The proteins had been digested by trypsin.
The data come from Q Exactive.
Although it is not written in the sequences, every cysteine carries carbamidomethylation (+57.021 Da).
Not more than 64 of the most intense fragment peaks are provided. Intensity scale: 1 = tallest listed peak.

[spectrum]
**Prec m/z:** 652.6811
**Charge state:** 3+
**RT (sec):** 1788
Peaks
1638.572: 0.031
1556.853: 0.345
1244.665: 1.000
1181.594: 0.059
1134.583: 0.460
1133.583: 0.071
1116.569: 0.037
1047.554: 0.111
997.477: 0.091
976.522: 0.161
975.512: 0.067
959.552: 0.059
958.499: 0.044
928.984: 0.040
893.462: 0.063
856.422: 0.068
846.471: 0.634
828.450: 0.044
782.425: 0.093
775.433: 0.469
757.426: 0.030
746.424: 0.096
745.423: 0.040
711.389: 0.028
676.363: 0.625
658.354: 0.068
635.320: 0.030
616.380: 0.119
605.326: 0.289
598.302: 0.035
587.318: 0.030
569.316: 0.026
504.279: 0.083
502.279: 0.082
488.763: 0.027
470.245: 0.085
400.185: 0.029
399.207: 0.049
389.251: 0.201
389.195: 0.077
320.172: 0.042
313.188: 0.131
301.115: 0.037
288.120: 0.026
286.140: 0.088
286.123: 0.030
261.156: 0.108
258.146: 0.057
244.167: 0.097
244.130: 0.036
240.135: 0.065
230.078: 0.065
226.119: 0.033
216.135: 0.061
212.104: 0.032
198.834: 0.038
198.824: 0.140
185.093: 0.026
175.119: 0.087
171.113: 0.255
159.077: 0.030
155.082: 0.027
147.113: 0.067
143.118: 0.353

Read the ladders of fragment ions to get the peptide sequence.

With a charge of 3+, the precursor at m/z 652.6811 amounts to 1955.021 Da as a neutral molecule.

y-ion series, C-terminus onward, starting at 19.018 (water plus a proton):
y1 147.113: +128.095 = K
y 261.156: +114.043 = tentatively N, or G + G
y 389.251: +128.095 = K
y 504.279: +115.028 = D
y 605.326: +101.047 = T
y 676.363: +71.037 = A
y 775.433: +99.070 = V
y 846.471: +71.038 = A
y 959.552: +113.081 = L/I
y 1244.665: +285.113 = a gap (residues unknown)
y 1556.853: +312.188 = tentatively R + R
Gap from the last y ion to MH+: 399.18 = a gap (residues unknown)

b-ion series, N-terminus onward, starting at 1.007 (a proton):
b2 171.113: +170.106 = possibly A + V, or G + L/I
b3 286.140: +115.027 = D
b4 400.185: +114.045 = N
b 997.477: +597.292 = a gap (residues unknown)
b 1181.594: +184.117 = possibly A + L/I

Combined: {170.106}DN{312.188}{285.113}LAVATDK{114.043}K. These steps give only the mass of each gap. L is written for L/I.

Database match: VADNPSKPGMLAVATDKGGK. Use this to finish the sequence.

Gap 170.106 -> VA (170.106)
Gap 312.188 -> PSK (312.180)
Gap 285.113 -> PGM (285.115)
Gap 114.043 -> GG (114.043)
Peptide mass: 1955.015 Da (calculated).

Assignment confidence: 0.99
Assignments: 143.118: a2, 147.113: y1, 155.082: int PG, 171.113: b2, 185.093: int PS, 212.104: int NP, 216.135: int SK, 230.078: int DN, 244.130: y3-NH3, 258.146: a3, 261.156: y3, 286.123: int PGM, 286.140: b3, 288.120: int ATD, 301.115: int ADN, 313.188: int PSK, 389.251: y4, 399.207: int PGML, 400.185: b4, 470.245: int PGMLA, 504.279: y5, 569.316: int PGMLAV, 587.318: y6-H2O, 598.302: int PSKPGM, 605.326: y6, 658.354: y7-H2O, 676.363: y7, 757.426: y8-H2O, 775.433: y8, 846.471: y9, 893.462: y18(2+), 928.984: y19(2+), 959.552: y10, 997.477: b10, 1181.594: b12, 1244.665: y13, 1556.853: y16
Likely interfering peptide: GISAETEAELKR (2+, m/z 652.35): 175.119: y1, 616.380: y5, 745.423: y6, 975.512: y8, 1133.583: y10